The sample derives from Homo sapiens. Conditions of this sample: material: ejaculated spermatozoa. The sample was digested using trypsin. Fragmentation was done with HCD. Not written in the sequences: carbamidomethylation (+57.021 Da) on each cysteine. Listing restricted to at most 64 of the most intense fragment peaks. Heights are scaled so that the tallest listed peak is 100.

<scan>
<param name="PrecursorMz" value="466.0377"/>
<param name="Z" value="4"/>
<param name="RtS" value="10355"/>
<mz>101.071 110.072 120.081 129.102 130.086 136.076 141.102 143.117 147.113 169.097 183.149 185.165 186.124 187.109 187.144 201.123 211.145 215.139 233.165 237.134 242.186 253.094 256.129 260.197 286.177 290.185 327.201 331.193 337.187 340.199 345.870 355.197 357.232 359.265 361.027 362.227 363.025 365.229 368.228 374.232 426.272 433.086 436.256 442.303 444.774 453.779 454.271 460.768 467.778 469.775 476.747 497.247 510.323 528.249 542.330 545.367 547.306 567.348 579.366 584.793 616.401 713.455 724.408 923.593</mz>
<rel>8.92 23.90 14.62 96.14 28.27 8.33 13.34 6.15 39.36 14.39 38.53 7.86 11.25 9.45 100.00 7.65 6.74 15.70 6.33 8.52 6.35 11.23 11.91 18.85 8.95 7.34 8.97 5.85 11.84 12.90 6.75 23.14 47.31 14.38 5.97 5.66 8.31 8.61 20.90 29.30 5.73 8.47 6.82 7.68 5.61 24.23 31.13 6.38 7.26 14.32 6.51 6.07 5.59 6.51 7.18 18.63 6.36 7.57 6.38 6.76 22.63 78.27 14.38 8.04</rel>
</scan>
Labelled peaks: [(187.14, "a2"), (129.10, "y1-18"), (713.46, "y7"), (357.23, "y7^2"), (147.11, "y1"), (183.15, "int(PI-28)"), (130.09, "y1-17"), (110.07, "imm(H)"), (355.20, "int(PASV)"), (616.40, "y6"), (260.20, "y2"), (545.37, "y5"), (215.14, "b2"), (169.10, "int(PA)"), (359.27, "y3"), (469.78, "b9^2"), (141.10, "int(PA-28)"), (256.13, "int(PAS)"), (186.12, "int(GK)"), (187.11, "int(SV)"), (286.18, "int(SVV)"), (365.23, "int(KVH)"), (237.13, "int(VH)"), (923.59, "y9"), (442.30, "b4"), (567.35, "int(PASVVL)"), (290.19, "b5^2"), (345.87, "b10^3"), (211.15, "int(PI)"), (460.77, "b9-18^2"), (579.37, "b5"), (242.19, "y2-18")]
Top hit: TLKVHSSGKPIPASVVLK (firm)
Mods: none | Error: +1.1 ppm | Matched intensity: 69% | Cleavages seen: 11 of 17 | Source protein: A-kinase anchor protein 4 (AKAP4, Q5JQC9) | Residues: 351-368 | Taxon: Homo sapiens | Neutral mass: 1860.122 Da | Residues the ladder does not order: T1-L2, K3-V4, S6-K9, S14-V15